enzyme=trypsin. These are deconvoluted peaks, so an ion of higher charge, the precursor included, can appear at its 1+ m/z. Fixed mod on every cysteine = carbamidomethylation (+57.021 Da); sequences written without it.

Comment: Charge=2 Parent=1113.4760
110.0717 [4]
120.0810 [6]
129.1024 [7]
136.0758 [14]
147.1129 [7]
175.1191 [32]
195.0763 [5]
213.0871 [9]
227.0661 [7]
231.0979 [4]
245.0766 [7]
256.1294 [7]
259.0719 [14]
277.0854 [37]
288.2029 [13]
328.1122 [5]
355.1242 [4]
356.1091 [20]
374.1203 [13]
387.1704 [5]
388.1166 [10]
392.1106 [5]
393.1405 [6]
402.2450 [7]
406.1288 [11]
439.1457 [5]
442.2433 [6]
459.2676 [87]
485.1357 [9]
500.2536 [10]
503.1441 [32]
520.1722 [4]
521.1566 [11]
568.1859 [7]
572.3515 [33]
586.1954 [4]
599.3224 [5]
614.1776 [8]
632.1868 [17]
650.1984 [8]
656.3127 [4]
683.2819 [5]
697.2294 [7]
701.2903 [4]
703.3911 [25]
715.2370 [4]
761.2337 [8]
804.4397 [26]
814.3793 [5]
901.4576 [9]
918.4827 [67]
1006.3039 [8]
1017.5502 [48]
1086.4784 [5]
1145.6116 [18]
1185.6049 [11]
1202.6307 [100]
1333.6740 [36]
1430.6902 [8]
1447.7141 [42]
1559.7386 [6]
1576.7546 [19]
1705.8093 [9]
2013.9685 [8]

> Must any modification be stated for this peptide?
Yes, modified as follows: oxidation on M4.

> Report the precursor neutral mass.
Applying (m/z − 1.00728) × 2 yields 2224.937 Da.

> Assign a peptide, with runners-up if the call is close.
EDEM(+15.99)EENMGQVNTMIGNLR
Probability: 99%
Other candidates: none close

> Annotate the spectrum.
y(11) = 1202.6307, y(4) = 459.2676, y(8) = 918.4827, y(9) = 1017.5502, y(13) = 1447.7141, EM(+15.99) internal = 277.0854, y(12) = 1333.6740, y(5) = 572.3515, y(1) = 175.1191, b(4)-H2O = 503.1441, y(7) = 804.4397, y(6) = 703.3911, b(3)-H2O = 356.1091, y(14) = 1576.7546, y(10) = 1145.6116, b(5)-H2O = 632.1868, y(2) = 288.2029, b(3) = 374.1203, y(11)-NH3 = 1185.6049, EM(+15.99)E internal = 406.1288, b(4) = 521.1566, EM(+15.99)E-H2O internal = 388.1166, y(8)-NH3 = 901.4576, y(15) = 1705.8093, b(5) = 650.1984, b(8)-H2O = 1006.3039, y(13)-NH3 = 1430.6902, b(6)-H2O = 761.2337, b(2)-H2O = 227.0661, y(3) = 402.2450, b(2) = 245.0766, y(4)-NH3 = 442.2433, y(14)-NH3 = 1559.7386, DEM(+15.99) internal = 392.1106, b(6)-CH4SO = 715.2370, M(+15.99)EEN internal = 520.1722, b(5)-CH4SO = 586.1954

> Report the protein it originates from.
Synaptosomal-associated protein (LOC118275813, A0A9R0DE45, Spodoptera frugiperda), residues 150 to 168; it is shared, with other genes numbering 2.

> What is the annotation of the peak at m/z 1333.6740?
m/z 1333.6740 represents y(12), namely the last 12 residues (MGQVNTMIGNLR), charge 1+.